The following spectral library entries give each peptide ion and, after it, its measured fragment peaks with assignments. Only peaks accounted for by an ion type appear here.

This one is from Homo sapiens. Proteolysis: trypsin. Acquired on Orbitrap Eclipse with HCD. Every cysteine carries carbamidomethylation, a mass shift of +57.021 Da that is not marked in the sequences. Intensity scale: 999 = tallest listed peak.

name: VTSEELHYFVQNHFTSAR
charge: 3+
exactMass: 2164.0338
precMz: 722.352
ions:
- [110.071, 410, "immonium H"]
- [136.076, 274, "immonium Y"]
- [173.129, 325, "a(2)"]
- [201.123, 234, "b(2)"]
- [581.305, 628, "y(5)"]
- [603.804, 253, "y(10)(2+)"]
- [685.335, 264, "y(11)(2+)"]
- [685.841, 327, "y(11)(2+) iso1"]
- [689.331, 245, "y(17)(3+)"]
- [689.667, 397, "y(17)(3+) iso1"]
- [753.869, 999, "y(12)(2+)"]
- [832.410, 364, "y(7)"]
- [960.463, 315, "y(8)"]
- [982.964, 780, "y(16)(2+)"]
- [1059.531, 320, "y(9)"]
- [1206.600, 589, "y(10)"]
- [1369.670, 372, "y(11)"]
Estimated confidence: firm, 99%

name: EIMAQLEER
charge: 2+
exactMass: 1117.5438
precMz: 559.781
ions:
- [84.044, 125, "immonium E-18"]
- [86.096, 487, "immonium L/I"]
- [101.071, 145, "immonium Q"]
- [104.053, 159, "immonium M"]
- [158.094, 127, "y(1)-17"]
- [175.119, 428, "y(1)"]
- [215.140, 999, "a(2)"]
- [243.135, 331, "b(2)"]
- [304.161, 147, "y(2)"]
- [356.166, 315, "b(3)-18"]
- [433.207, 288, "y(3)"]
- [546.290, 505, "y(4)"]
- [657.324, 157, "y(5)-17"]
- [674.351, 471, "y(5)"]
- [745.385, 839, "y(6)"]
- [798.384, 135, "b(7)-17"]
- [876.428, 610, "y(7)"]
Estimated confidence: firm, 99%

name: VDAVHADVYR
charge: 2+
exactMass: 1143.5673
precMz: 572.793
ions:
- [110.071, 147, "immonium H"]
- [175.119, 266, "y(1)"]
- [215.103, 316, "b(2)"]
- [286.142, 601, "b(3)"]
- [380.692, 999, "y(6)(2+)"]
- [437.252, 247, "y(3)"]
- [465.745, 345, "y(8)(2+)"]
- [523.260, 425, "y(9)(2+)"]
- [552.281, 266, "y(4)"]
- [623.317, 873, "y(5)"]
- [760.376, 871, "y(6)"]
Estimated confidence: firm, 99%